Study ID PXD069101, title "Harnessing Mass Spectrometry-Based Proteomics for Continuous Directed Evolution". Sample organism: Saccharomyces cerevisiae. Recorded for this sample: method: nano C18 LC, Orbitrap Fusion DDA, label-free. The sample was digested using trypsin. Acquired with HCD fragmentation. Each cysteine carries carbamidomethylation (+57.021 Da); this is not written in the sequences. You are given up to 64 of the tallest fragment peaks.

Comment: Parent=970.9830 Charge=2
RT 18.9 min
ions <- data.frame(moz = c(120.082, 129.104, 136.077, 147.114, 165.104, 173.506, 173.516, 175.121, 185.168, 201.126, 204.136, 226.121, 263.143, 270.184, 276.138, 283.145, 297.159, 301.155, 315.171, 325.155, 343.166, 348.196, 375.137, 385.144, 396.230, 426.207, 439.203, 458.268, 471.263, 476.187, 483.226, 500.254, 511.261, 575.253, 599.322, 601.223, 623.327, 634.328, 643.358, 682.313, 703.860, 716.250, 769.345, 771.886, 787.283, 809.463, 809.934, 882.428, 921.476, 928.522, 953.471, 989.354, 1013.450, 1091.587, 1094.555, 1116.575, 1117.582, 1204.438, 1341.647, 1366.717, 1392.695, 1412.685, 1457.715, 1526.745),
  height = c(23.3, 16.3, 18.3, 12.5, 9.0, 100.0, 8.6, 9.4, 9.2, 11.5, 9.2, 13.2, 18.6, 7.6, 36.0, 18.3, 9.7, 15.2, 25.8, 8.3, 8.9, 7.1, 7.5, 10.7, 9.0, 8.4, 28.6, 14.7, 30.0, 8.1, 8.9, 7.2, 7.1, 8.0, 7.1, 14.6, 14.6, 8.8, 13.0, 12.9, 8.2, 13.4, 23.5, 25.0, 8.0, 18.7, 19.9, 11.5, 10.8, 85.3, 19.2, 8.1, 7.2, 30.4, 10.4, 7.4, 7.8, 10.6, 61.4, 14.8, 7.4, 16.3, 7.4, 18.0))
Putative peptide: VTNMEFQYPGTSKPQIT - 90%
Molecular formula: C86H133N21O28S | Precursor mass error: +8.5 ppm | Cleavages seen: 6 of 16 | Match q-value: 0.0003 | Protein's organism: Saccharomyces cerevisiae
Peaks accounted for:
- y9, 928.522
- y10, 1091.587
- int(PGTSK), 471.263
- int(FQY), 439.203
- b3, 315.171
- Imm-F, 120.082
- Imm-Y, 136.077
- y12, 1366.717
- y4, 458.268
- b2, 201.126
- b3-18, 297.159
- int(PGTS), 343.166
- int(TNME), 476.187
- b5, 575.253
- int(NME), 375.137
- b8, 1013.450